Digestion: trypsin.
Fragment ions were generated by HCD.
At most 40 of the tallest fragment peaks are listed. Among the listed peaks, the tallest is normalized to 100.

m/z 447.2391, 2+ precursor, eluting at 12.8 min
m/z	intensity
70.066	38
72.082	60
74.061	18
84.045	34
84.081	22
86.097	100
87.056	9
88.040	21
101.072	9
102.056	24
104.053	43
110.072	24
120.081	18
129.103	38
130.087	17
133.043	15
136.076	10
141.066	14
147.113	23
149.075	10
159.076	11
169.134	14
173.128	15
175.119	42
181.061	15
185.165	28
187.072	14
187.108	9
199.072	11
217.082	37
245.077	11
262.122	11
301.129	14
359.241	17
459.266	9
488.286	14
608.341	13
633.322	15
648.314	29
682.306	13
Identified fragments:
72.08: imm V
84.08: imm K-NH3
88.04: imm D
120.08: imm F
129.10: y1-H2O
130.09: y1-NH3
147.11: y1
159.08: a2
187.07: b2
608.34: y5
Possible identities:
* ADVDAFKK	strong, 90%
Chemical formula: C40H64N10O13
Calculated mass: 892.4654 Da
Mass error: -2.0 ppm
Backbone bonds with an ion: 3 of 7
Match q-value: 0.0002
Precursor neutral mass: 892.464 Da
Order not fixed by the main ion series: A1-D2, D4-K7